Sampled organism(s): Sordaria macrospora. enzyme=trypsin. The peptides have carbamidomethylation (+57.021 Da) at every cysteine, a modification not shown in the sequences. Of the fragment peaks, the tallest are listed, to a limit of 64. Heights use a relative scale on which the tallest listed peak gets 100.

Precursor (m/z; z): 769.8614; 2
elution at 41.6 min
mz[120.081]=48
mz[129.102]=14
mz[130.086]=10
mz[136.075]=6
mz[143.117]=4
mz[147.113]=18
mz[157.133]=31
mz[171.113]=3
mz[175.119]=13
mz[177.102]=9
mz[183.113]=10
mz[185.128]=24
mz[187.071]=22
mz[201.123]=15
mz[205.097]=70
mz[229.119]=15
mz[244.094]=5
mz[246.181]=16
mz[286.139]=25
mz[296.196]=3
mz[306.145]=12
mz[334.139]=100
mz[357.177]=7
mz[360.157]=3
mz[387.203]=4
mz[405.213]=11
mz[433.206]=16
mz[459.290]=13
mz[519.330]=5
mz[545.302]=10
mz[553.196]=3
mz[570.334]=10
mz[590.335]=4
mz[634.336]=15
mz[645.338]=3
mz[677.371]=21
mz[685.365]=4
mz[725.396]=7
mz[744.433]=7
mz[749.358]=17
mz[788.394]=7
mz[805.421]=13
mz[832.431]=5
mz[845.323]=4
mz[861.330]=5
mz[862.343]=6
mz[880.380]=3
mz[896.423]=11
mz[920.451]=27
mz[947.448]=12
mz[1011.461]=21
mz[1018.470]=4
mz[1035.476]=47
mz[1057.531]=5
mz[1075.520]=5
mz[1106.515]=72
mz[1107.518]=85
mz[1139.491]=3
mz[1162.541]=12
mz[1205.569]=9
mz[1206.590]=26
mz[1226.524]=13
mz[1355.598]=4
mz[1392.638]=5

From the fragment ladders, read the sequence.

Neutral mass 1537.708 Da (precursor m/z 769.8614, 2+).

Series: y; read from: C-terminus; start: water plus a proton (19.018):
y1 147.113: +128.095 = K
y2 246.181: +99.068 = V
y4 459.290: +213.109 = possibly G + R, or N + V
y5 590.335: +131.045 = M
y6 677.371: +87.036 = S
y7 805.421: +128.050 = Q
y8 920.451: +115.030 = D
y9 1035.476: +115.025 = D
y10 1106.515: +71.039 = A
y11 1205.569: +99.054 = V
MH+ - last y ion: 333.15 = possibly F + W

The b-ion series, read from the N-terminus, with a start of 1.007 (one proton):
b2 205.097: +204.090 = possibly F + G
b3 334.139: +129.042 = E
b4 433.206: +99.067 = V

Sequence with mass gaps: (204.090 Da)EVADDQSM(213.109 Da)VK.

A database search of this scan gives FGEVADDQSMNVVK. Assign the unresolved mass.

- FG: calculated 204.090, observed 204.090
- NV: calculated 213.111, observed 213.109
Total: 1537.708 Da calculated, 1537.708 Da from the precursor.

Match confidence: almost certain
Labelled peaks:
F immonium 120.081
y(1)-H2O 129.102
y(1)-NH3 130.086
int. VA-CO 143.117
y(1) 147.113
int. VA 171.113
a(2) 177.102
int. GE 187.071
int. EV-CO 201.123
b(2) 205.097
int. EV 229.119
int. DQ 244.094
y(2) 246.181
int. GEV 286.139
a(3) 306.145
b(3) 334.139
int. GEVA 357.177
a(4) 405.213
b(4) 433.206
y(4) 459.290
y(5) 590.335
y(6) 677.371
y(7)-NH3 788.394
y(7) 805.421
b(8)-NH3 845.323
y(8) 920.451
y(9) 1035.476
y(10) 1106.515
y(10) 13C 1107.518
y(11) 1205.569